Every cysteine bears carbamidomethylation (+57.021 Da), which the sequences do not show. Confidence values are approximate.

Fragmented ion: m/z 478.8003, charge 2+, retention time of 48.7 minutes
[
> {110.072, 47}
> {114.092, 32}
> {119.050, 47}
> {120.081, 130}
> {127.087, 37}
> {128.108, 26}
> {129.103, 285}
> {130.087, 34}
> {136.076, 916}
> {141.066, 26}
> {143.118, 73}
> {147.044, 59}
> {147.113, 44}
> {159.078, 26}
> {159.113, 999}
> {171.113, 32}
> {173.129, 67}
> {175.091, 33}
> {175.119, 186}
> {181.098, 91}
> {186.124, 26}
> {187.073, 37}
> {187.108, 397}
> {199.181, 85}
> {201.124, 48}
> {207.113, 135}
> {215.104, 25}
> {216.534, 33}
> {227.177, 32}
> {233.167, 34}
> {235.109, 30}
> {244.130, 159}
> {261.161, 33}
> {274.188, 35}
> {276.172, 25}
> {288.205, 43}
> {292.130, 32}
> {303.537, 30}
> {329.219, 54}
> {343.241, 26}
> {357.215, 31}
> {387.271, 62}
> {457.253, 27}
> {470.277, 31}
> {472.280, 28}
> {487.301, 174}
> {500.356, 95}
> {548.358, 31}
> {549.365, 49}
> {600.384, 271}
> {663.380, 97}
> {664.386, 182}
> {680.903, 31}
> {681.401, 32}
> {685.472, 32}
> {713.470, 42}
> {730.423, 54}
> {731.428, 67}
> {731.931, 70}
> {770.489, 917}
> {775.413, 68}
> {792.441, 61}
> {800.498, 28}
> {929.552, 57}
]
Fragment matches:
a2 159.113
y7 770.489
b2 187.108
y5 600.384
y1 175.119
y4 487.301
b3 244.130
int. LI-CO 199.181
int. GL-CO 143.118
a4 329.219
y6 713.470
y2 274.188
int. GL 171.113
int. LI 227.177
b4 357.215
Best hit: SVGLINVVR
How sure: 99%
Modifications: none | Precursor error: +4.8 ppm | Intensity explained: 49% | Bonds covered: 6 of 8 | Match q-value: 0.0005 | Protein match: HPr kinase/phosphorylase (hprK, A0ABT6TS22) | Measured neutral mass: 955.586 Da | Order not fixed by the main ion series: S1-V2, N6-V7

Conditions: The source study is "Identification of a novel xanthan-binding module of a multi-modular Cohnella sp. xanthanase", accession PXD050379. The sample was obtained from Cohnella sp. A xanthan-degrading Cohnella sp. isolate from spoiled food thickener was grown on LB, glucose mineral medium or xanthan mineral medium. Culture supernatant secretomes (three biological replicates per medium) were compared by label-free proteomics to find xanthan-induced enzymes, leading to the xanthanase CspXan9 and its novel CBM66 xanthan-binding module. Digested with trypsin. Run on Q Exactive HF, fragmented with HCD.